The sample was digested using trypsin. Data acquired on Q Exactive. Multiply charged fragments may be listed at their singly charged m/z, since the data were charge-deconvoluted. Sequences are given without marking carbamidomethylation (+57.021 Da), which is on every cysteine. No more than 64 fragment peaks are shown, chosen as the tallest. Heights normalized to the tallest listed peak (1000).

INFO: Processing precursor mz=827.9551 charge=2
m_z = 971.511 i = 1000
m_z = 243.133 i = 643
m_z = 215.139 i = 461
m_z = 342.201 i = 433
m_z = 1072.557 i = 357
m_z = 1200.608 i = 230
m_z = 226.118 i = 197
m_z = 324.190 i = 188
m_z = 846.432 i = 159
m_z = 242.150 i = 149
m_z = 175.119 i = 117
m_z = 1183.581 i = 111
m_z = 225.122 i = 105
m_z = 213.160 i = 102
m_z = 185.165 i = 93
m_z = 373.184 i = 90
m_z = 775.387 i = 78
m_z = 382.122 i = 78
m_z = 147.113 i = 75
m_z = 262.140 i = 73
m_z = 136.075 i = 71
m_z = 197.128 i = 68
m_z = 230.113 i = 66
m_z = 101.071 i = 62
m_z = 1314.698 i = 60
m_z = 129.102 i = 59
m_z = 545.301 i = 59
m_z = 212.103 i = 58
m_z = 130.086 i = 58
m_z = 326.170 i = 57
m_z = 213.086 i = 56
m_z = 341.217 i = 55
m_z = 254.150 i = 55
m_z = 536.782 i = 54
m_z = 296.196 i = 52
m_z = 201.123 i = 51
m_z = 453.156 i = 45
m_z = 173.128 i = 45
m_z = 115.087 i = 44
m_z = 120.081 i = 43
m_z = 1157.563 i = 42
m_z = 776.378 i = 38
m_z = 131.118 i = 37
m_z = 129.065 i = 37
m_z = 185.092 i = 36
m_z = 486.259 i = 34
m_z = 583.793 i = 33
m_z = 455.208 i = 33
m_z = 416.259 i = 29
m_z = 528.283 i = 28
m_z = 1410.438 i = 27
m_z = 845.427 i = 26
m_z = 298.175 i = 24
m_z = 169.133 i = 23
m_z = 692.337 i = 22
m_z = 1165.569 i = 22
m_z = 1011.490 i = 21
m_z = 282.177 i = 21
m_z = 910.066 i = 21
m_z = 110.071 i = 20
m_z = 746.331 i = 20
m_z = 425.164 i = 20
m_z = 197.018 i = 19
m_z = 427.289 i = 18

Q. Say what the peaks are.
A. 175.119 y1 | 416.259 y3 | 545.301 y4 | 775.387 y6 | 971.511 y8 | 486.259 y8^2 | 1072.557 y9 | 536.782 y9^2 | 1200.608 y10 | 243.133 b2 | 342.201 b3 | 1183.581 y10-NH3 | 225.122 b2-H2O | 324.190 b3-H2O | 215.139 a2 | 169.133 int PV-CO | 173.128 int VT-CO | 185.165 int IV-CO | 197.128 int PV | 201.123 int VT | 212.103 int QT-H2O | 213.160 int IV | 230.113 int QT | 242.150 int LQ | 298.175 int TPV | 341.217 int VLQ | 101.071 Imm-Q

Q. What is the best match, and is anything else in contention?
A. EIVLQTPVTEEQIR
How sure: firm
Not ruled out: none in contention

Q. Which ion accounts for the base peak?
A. Ion y8 is the peak at m/z 971.511: the last 8 residues (PVTEEQIR), charge 1+.